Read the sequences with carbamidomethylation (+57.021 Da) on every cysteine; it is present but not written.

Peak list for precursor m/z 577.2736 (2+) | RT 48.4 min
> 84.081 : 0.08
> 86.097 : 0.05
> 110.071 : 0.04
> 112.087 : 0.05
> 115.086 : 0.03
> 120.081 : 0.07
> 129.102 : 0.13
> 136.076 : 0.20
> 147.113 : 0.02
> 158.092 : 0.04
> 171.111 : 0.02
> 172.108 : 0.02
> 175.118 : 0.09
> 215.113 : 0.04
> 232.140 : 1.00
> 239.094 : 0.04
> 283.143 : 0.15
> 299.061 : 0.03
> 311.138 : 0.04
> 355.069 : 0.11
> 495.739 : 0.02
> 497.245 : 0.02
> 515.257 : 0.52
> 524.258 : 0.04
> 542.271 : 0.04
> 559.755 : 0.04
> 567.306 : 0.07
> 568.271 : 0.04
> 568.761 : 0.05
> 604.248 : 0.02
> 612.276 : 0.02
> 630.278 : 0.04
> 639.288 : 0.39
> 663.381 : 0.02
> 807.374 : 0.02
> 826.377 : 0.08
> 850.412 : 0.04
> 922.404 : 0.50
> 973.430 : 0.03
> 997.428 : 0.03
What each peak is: 175.118 y1 +R | 232.140 y2 +G | 515.257 y5 +PAD | 630.278 y6 +D | 495.739 y9²⁺ +FGR | 311.138 b2 +YF | 524.258 b4 +GR | 639.288 b5 +D | 807.374 b7 +PA | 922.404 b8 +D | 158.092 y1-NH3 | 215.113 y2-NH3 | 497.245 y5-H2O | 612.276 y6-H2O | 826.377 y8-NH3 | 283.143 a2 | 568.271 precursor-H2O²⁺ | 568.761 precursor-NH3²⁺ | 112.087 imm R-NH3 | 120.081 imm F | 136.076 imm Y
Proposed sequence: YFGRDPADGR 99%
Elemental formula: C50H72N16O16; Intensity explained: 80%; Bond coverage: 7 of 9; Order not shown by the fragments: G3-R4, P6-A7

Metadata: The study covers Homo sapiens and Mus musculus. Digested with trypsin. Run on Q Exactive.